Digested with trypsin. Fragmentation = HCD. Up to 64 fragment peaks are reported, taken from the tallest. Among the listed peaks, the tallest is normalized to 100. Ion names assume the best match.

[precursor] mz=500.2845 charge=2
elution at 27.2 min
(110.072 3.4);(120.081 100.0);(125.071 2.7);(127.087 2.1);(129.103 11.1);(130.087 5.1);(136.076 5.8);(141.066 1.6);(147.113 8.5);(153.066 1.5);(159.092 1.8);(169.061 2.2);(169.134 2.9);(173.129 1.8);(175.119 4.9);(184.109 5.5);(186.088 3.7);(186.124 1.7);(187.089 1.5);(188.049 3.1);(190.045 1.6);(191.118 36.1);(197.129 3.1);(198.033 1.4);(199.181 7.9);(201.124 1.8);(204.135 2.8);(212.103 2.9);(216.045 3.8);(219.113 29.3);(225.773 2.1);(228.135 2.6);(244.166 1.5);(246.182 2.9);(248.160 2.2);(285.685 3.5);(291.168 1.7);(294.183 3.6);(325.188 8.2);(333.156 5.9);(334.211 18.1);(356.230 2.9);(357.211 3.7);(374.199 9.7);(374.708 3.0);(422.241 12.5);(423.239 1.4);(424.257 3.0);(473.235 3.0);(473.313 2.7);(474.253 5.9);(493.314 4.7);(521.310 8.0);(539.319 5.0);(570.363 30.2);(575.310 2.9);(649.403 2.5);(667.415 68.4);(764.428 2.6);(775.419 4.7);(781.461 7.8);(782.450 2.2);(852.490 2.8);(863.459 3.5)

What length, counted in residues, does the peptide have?
Length: 9 residues.

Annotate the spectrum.
120.081: imm(F)
129.103: y1-18
130.087: y1-17
147.113: y1
169.134: int(PV-28)
184.109: int(NP-28)
186.088: int(AN)
191.118: a2
197.129: int(PV)
212.103: int(NP)
219.113: b2
228.135: int(VQ)
246.182: y2
285.685: y5^2+
294.183: int(PPV)
325.188: int(PVQ)
333.156: b3
334.211: y6^2+
356.230: y3-18
357.211: y3-17
422.241: int(PPVQ)
424.257: int(PVQV)
473.313: y4
521.310: int(PPVQV)
570.363: y5
667.415: y6
764.428: y7-17
781.461: y7
852.490: y8

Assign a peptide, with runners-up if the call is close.
FANPPVQVK
Conf.: confident

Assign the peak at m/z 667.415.
Peak m/z 667.415 -> y6: the last 6 residues (PPVQVK), charge 1+.